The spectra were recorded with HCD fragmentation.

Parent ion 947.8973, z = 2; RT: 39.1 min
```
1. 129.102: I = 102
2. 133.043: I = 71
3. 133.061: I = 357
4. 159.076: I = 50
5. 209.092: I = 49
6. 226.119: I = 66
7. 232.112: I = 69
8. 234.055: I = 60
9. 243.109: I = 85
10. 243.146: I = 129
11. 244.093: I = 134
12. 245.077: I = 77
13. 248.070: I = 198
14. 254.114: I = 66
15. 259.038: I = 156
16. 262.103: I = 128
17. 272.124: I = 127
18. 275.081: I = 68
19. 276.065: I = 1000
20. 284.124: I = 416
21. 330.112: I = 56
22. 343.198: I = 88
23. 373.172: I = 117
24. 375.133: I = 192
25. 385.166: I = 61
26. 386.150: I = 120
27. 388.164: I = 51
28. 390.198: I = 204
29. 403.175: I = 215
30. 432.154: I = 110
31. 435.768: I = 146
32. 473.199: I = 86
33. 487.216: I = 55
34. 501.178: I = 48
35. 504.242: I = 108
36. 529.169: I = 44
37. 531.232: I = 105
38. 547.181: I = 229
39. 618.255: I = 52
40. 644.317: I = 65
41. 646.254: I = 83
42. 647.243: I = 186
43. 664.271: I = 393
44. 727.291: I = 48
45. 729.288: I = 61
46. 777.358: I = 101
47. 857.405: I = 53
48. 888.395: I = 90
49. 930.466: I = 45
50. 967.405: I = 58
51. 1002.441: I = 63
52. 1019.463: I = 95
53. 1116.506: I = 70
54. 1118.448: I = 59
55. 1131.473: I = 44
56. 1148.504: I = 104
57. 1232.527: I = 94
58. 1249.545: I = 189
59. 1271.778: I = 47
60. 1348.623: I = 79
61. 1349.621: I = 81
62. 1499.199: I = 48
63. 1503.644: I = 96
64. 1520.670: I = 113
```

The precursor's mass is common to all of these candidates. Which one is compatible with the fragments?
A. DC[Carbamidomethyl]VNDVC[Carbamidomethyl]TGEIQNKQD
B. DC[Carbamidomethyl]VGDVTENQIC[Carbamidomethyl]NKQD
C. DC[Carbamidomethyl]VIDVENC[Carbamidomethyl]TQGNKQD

The answer is B, DC[Carbamidomethyl]VGDVTENQIC[Carbamidomethyl]NKQD.

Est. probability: 99%
Assigned peaks: 276.07 is b2, 664.27 is y5, 547.18 is b5, 403.18 is int(C[Carbamidomethyl]NK), 390.20 is y3, 248.07 is a2, 375.13 is b3, 1249.55 is y10, 647.24 is y5-NH3, 244.09 is y2-H2O, 243.15 is int(NK), 262.10 is y2, 272.12 is int(VGD), 373.17 is y3-NH3, 1520.67 is y13, 432.15 is b4, 504.24 is y4, 531.23 is int(C[Carbamidomethyl]NKQ), 1148.50 is y9, 777.36 is y6, 1503.64 is y13-NH3, 1019.46 is y8, 1232.53 is y10-NH3, 888.40 is y7-NH3, 473.20 is int(TENQ), 243.11 is int(NQ), 646.25 is b6, 1349.62 is y11 M+1, 1348.62 is y11, 245.08 is y2-NH3, 133.04 is C(cam) immonium, 275.08 is int(C[Carbamidomethyl]N), 1002.44 is y8-NH3, 729.29 is b7-H2O, 1118.45 is b10, 487.22 is y4-NH3, 618.26 is a6, 388.16 is int(IC[Carbamidomethyl]N), 1131.47 is y9-NH3, 529.17 is b5-H2O